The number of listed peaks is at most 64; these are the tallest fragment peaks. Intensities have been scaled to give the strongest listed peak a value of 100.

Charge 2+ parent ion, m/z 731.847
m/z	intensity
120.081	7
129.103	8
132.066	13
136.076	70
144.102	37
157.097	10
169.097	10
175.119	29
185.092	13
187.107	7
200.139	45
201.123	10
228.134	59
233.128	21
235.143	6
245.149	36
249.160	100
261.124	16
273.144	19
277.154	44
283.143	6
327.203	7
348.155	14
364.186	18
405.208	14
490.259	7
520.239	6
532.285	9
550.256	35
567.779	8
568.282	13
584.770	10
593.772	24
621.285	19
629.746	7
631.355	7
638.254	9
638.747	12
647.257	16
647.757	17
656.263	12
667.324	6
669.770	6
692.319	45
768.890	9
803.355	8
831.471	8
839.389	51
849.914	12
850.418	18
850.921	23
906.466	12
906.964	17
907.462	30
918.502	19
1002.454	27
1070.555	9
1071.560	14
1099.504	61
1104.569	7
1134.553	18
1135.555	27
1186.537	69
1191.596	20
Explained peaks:
120.08,imm. F
136.08,imm. Y
157.10,int. SP-CO
175.12,y1
185.09,int. SP
201.12,int. IS
233.13,int. PY-CO
249.16,a2
261.12,int. PY
277.15,b2
348.16,int. SPY
364.19,b3
405.21,y3
520.24,y4
550.26,y9²⁺
584.77,y10-H2O²⁺
593.77,y10²⁺
621.29,y5
692.32,y6
839.39,y7
1002.45,y8
1099.50,y9
1186.54,y10
Sequence: YISPYFATDTER (confidence 99%)
Chemical formula: C67H95N15O22; Calculated mass: 1461.6776 Da; Matched intensity: 53%; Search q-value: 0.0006; Specificity: one end was not made by the enzyme

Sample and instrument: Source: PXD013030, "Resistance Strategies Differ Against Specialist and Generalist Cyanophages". Sample details: organism: Synechococcus; treatment: cyanophage infection. The protease used was trypsin. Instrument: Q Exactive, HCD.